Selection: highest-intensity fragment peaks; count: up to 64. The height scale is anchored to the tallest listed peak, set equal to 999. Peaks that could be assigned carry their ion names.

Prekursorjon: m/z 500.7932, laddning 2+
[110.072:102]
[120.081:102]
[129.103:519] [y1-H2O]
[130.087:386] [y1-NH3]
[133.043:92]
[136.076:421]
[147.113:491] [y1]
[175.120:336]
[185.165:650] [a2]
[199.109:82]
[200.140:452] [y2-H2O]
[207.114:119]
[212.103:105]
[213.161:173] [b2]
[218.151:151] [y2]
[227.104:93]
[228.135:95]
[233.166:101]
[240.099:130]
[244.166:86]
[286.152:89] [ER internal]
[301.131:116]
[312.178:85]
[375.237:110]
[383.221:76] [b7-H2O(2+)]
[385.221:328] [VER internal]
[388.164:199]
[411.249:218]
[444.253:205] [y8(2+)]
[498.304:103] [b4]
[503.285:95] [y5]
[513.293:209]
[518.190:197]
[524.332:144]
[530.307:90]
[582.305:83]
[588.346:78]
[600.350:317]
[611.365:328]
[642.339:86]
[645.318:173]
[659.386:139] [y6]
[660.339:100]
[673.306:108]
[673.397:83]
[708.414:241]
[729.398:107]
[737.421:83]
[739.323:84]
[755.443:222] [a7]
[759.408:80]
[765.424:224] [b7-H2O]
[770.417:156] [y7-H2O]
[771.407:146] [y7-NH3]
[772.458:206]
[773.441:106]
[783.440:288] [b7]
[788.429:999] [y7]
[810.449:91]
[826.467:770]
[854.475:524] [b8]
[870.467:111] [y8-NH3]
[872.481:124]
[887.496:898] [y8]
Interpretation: IVERPSTAK (near certain)
Calculated mass: 999.5713 Da
Neutral mass: 999.572 Da
Peptide ends: one end was not made by the enzyme
Order not fixed by the main ion series: P5-T7

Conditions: Species listed for the study: Homo sapiens and Mus musculus. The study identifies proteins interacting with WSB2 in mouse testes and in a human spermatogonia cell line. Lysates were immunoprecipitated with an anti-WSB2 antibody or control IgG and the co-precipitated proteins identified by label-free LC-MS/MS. Sample details: material: testis lysate; treatment: control IgG pull-down. Proteins were digested with trypsin. Note that the instrument was Orbitrap Fusion Lumos. Fragments with a clear isotope pattern were recalculated as singly charged ions.